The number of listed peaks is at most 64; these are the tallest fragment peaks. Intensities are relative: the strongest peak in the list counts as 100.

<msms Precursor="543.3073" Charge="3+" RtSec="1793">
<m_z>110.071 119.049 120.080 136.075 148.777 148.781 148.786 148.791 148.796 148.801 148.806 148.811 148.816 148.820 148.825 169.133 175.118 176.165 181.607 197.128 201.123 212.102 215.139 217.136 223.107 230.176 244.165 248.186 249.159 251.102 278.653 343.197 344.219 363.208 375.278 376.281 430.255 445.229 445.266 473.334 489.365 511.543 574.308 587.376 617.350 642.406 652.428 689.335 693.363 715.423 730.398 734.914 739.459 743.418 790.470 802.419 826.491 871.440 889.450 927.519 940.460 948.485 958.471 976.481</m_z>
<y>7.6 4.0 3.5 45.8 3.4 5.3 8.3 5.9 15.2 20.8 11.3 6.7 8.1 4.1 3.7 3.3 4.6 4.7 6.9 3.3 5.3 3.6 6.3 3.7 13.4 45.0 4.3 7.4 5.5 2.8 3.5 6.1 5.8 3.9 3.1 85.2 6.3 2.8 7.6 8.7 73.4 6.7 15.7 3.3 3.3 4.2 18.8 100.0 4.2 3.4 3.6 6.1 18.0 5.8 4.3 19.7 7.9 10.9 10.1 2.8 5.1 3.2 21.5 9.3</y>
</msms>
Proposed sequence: (tmt)-NTEDLSSYLK(tmt) (99%)
Theoretical neutral mass: 1626.8870 Da
Mass error: +8.0 ppm
Bond coverage: 9 of 9
Source protein: Carbamoyl phosphate synthase small chain (carA, P0A6F2)
Species: Escherichia coli
Annotated peaks:
  136.075 immonium Y
  201.123 LS internal
  223.107 SY-CO internal
  251.102 SY internal
  344.219 b1
  376.281 y1
  445.266 b2
  489.365 y2
  574.308 b3
  652.428 y3
  689.335 b4
  739.459 y4
  802.419 b5
  826.491 y5
  871.440 b6-H2O
  889.450 b6
  948.485 a7
  958.471 b7-H2O
  976.481 b7

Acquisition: The specimen is from Escherichia coli. The sample: strain: DH5-alpha; material: cell lysate digest; medium: LB broth. The enzyme used for digestion was trypsin. For these measurements the instrument was Orbitrap Fusion and fragmentation was done by HCD.